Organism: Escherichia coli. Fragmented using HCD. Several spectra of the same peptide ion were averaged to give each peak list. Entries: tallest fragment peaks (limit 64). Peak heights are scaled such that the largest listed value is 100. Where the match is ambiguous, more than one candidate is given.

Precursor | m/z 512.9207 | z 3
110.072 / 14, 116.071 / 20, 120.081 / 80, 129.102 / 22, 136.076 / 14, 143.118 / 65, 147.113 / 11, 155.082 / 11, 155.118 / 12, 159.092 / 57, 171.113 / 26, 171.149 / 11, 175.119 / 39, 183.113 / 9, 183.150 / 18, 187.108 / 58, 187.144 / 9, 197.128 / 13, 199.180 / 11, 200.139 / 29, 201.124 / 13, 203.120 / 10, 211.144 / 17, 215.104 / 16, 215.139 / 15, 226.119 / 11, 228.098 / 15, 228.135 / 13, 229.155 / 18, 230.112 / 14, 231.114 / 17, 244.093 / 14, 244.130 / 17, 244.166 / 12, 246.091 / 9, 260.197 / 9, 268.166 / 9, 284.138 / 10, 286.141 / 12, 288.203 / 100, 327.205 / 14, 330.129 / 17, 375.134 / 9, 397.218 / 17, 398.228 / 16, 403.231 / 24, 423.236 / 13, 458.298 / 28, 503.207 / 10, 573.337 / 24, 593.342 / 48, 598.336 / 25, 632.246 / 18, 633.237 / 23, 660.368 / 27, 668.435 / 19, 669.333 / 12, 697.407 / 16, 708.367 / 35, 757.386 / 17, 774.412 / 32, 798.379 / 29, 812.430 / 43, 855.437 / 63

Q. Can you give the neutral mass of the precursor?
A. 1535.740 Da, from (m/z − 1.00728) × 3.

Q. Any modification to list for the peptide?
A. No, there is none to report.

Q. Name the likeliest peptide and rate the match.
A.
  QFMNELNSGLDLR - confident

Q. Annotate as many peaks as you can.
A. 120.081 Imm-F; 175.119 y1; 286.141 internal-GLD; 288.203 y2; 375.134 internal-MNE; 403.231 y3; 503.207 b4-18; 573.337 y5; 632.246 b5-18; 633.237 b5-17; 660.368 y6; 757.386 y7-17; 774.412 y7

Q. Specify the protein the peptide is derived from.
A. Cytidine deaminase (cdd, P0ABF6), residues 134 to 146.

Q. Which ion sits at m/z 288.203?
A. That peak, m/z 288.203, is y2: the last 2 residues (LR), charge 1+.